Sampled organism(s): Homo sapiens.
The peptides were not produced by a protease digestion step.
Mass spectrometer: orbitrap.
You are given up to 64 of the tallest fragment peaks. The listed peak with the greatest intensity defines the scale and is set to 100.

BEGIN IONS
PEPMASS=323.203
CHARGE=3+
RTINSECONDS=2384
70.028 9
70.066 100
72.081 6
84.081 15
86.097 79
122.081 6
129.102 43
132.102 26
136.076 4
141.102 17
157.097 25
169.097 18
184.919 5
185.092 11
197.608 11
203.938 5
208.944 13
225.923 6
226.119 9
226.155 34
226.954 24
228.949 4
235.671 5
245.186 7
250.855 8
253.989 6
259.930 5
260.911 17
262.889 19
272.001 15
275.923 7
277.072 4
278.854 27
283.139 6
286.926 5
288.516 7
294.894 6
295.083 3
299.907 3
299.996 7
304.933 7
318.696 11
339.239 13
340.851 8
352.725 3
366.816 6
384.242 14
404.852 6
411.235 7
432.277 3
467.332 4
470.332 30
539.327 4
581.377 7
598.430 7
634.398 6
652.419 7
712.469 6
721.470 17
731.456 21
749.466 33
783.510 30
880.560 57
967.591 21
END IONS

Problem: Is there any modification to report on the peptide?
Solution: Modifications to report: none.

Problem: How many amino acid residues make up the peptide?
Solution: Number of residues: 9.

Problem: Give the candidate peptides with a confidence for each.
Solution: SPANKPKIL
Certainty: very strong
Not ruled out: none found

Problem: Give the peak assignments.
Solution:
| m/z | ion |
|---|---|
| 70.066 | P immonium |
| 84.081 | K-NH3 immonium |
| 86.097 | L/I immonium |
| 132.102 | y1 |
| 141.102 | int. PA-CO |
| 157.097 | a2 |
| 169.097 | int. PA |
| 185.092 | b2 |
| 226.155 | int. KP |
| 235.671 | y4²⁺ |
| 245.186 | y2 |
| 283.139 | int. PAN |
| 339.239 | int. PKI |
| 411.235 | int. PANK |
| 432.277 | y8-NH3²⁺ |
| 467.332 | int. KPKI |
| 470.332 | y4 |
| 598.430 | y5 |
| 712.469 | y6 |
| 783.510 | y7 |
| 880.560 | y8 |
| 967.591 | precursor |

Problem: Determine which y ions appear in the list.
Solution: y1, y2, y4, y5, y6, y7 and y8.

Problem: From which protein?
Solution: Rotatin (RTTN, Q86VV8), residues 2130 to 2138.

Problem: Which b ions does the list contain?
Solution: b2.

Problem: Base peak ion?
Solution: For m/z 70.066, the assignment is P immonium: the immonium ion of proline.